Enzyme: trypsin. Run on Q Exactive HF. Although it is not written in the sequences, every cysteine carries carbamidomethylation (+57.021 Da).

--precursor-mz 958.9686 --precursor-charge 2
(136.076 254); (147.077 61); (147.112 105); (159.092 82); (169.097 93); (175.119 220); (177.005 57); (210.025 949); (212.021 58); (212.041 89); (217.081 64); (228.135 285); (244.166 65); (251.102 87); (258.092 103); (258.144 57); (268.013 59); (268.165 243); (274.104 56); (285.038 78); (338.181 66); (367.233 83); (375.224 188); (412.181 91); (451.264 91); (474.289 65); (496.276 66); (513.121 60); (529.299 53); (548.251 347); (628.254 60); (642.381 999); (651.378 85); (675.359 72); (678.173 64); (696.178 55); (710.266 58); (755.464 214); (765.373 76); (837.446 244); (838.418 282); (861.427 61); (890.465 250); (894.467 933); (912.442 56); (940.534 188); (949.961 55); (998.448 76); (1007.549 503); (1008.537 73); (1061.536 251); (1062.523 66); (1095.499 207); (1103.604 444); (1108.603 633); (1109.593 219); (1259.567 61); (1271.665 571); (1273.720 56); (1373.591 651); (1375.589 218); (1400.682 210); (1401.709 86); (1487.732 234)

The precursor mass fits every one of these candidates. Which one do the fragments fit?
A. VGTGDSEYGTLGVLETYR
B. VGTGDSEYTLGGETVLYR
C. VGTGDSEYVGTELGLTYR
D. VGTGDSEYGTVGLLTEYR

Candidate B. Series b and y, matched ions: 8 for A, 11 for B, 7 for C and 7 for D.

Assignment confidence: 0.99
Peaks accounted for:
  136.08 immonium Y
  175.12 y1
  228.14 internal LGG
  258.14 b3
  274.10 internal TGD
  338.18 y2
  412.18 b5-H2O
  451.26 y3
  628.25 b7-H2O
  651.38 y5
  837.45 y7
  894.47 y8
  949.96 precursor-H2O^2+
  1007.55 y9
  1108.60 y10
  1271.67 y11
  1487.73 y13